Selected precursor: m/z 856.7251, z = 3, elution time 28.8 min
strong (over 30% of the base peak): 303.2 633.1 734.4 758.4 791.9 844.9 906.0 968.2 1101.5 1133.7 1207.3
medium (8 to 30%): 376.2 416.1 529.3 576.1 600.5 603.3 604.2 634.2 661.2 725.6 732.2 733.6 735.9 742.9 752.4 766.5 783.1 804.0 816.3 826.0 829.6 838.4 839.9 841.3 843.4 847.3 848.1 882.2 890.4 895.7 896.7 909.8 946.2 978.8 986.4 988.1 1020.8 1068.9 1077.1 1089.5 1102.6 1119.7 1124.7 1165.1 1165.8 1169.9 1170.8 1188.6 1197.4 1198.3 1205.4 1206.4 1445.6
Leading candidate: none found
Observed mass: 2567.153 Da

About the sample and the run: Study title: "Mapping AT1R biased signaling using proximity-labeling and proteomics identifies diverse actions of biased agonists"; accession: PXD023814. The sample originates from Homo sapiens. The sample: material: cells (streptavidin-enriched proximity-labeled proteins); genotype: doxycycline-inducible AT1R-APEX overexpression; extract: biotin-streptavidin enrichment; method: TMT multiplexed labeling, Orbitrap. The proteins had been digested by trypsin. Fragmentation mode: CID. The fragment scans are low resolution (about ±0.5 m/z).